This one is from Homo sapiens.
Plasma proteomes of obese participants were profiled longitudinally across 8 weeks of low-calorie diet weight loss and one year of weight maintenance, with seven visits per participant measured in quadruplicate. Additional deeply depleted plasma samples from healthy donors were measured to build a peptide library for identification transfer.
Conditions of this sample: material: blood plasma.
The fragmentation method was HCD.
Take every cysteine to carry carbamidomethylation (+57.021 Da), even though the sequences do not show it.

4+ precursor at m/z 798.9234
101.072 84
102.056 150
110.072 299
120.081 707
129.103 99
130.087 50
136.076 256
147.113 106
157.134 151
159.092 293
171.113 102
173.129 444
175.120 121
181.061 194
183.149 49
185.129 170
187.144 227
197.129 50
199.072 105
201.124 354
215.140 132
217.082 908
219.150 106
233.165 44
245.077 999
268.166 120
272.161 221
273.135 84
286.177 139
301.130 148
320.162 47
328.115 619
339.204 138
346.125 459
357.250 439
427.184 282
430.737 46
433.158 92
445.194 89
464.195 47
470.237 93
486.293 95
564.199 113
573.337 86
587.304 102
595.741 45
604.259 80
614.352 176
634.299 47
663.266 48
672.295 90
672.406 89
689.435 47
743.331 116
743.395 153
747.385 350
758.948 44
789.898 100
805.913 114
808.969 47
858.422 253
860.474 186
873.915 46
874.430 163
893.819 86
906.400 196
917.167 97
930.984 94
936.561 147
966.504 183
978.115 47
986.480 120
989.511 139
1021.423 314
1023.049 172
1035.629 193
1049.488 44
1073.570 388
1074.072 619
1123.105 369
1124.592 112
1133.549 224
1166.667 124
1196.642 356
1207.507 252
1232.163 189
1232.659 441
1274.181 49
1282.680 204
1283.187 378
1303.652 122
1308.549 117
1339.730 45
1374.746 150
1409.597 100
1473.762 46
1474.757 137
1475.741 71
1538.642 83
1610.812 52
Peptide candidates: {"DETVALTAFVTIALHHGLAVFQDEGAEPLK": "99%"}
PTMs: none; Elemental formula: C145H226N36O45; Calculated mass: 3191.6503 Da; Matched intensity: 67%; Bond coverage: 22 of 29; Order taken from the database: D1-E2, A5-L6, L14-H15, G17-L18, A19-V20, G25-A26, P28-L29
Fragment matches: [(101.072, "immonium Q"), (102.056, "immonium E"), (110.072, "immonium H"), (120.081, "immonium F"), (129.103, "y1-H2O"), (130.087, "y1-NH3"), (147.113, "y1"), (157.134, "int AL-CO"), (171.113, "int VA"), (173.129, "int TV-CO"), (185.129, "int AL"), (187.144, "int LT-CO"), (197.129, "int LT-H2O"), (201.124, "int TV"), (215.140, "int LT"), (217.082, "a2"), (245.077, "b2"), (268.166, "int ALT-H2O"), (272.161, "int TVA"), (286.177, "int ALT"), (320.162, "int TAF"), (328.115, "b3-H2O"), (346.125, "b3"), (357.250, "y3"), (427.184, "b4-H2O"), (445.194, "b4"), (486.293, "y4"), (614.352, "y6"), (743.395, "y7"), (805.913, "y15++"), (858.422, "y8"), (930.984, "y17++"), (966.504, "y18++"), (986.480, "y9"), (1023.049, "y19++"), (1073.570, "y20++"), (1074.072, "y20++ isotope"), (1123.105, "y21++"), (1133.549, "y10"), (1196.642, "y22++"), (1232.163, "y23++"), (1232.659, "y23++ isotope"), (1282.680, "y24++"), (1283.187, "y24++ isotope"), (1303.652, "y12"), (1374.746, "y26++"), (1473.762, "y14"), (1610.812, "y15")]